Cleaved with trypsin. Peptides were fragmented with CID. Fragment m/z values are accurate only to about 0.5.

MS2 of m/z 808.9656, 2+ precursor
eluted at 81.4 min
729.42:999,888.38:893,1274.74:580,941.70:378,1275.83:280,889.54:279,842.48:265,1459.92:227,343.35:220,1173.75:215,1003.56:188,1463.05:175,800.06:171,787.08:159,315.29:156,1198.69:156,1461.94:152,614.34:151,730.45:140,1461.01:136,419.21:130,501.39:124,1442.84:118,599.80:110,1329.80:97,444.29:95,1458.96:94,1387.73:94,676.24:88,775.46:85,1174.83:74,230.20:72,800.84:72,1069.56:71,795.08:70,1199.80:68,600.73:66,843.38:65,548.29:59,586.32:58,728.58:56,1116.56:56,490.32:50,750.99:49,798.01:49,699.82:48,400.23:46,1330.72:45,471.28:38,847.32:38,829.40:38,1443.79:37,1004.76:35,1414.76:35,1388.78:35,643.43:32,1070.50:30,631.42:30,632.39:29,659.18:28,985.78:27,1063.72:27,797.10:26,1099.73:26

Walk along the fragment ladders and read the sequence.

Precursor record: m/z 808.9656 | charge 2+ | neutral mass 1615.917 Da.

y ions read from the C-terminal end; the starting point is water plus a proton (19.018):
y 419.21: +400.19 = a gap of unknown composition
y 548.29: +129.08 = E
y 676.24: +127.95 = Q
y 775.46: +99.22 = V
y 888.38: +112.92 = L/I
y 1003.56: +115.18 = D
y 1116.56: +113.00 = L/I
y 1173.75: +57.19 = G
y 1274.74: +100.99 = T
End of the y ladder to MH+: 342.18 = L/I with the terminal +229.16

For the b series, read from the N-terminus and start from a proton (1.007):
b1 343.35: +342.34 = L/I with the terminal +229.16
b2 444.29: +100.94 = T
b3 501.39: +57.10 = G
b4 614.34: +112.95 = L/I
b5 729.42: +115.08 = D
b6 842.48: +113.06 = L/I
b7 941.70: +99.22 = V
b8 1069.56: +127.86 = Q
b9 1198.69: +129.13 = E
b10 1329.80: +131.11 = M
b11 1442.84: +113.04 = L/I
Mass difference, last b ion to MH+ minus H2O: 156.07 = R

The match is (+229.16)-ITGLDLVQEMIR (calculated mass 1615.917 Da). Telling L from I takes more than these masses.

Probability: 99%
Fragment ions: 315.29 [a1+] | 343.35 [b1+] | 419.21 [y3+] | 444.29 [b2+] | 501.39 [b3+] | 548.29 [y4+] | 586.32 [a4+] | 614.34 [b4+] | 676.24 [y5+] | 729.42 [b5+] | 730.45 [b5+ 13C] | 775.46 [y6+] | 800.06 [parent-H2O++] | 842.48 [b6+] | 843.38 [b6+ 13C] | 888.38 [y7+] | 889.54 [y7+ 13C] | 941.70 [b7+] | 1003.56 [y8+] | 1004.76 [y8+ 13C] | 1069.56 [b8+] | 1070.50 [b8+ 13C] | 1099.73 [y9-NH3+] | 1116.56 [y9+] | 1173.75 [y10+] | 1174.83 [y10+ 13C] | 1198.69 [b9+] | 1199.80 [b9+ 13C] | 1274.74 [y11+] | 1275.83 [y11+ 13C] | 1329.80 [b10+] | 1330.72 [b10+ 13C] | 1414.76 [a11+] | 1442.84 [b11+] | 1443.79 [b11+ 13C]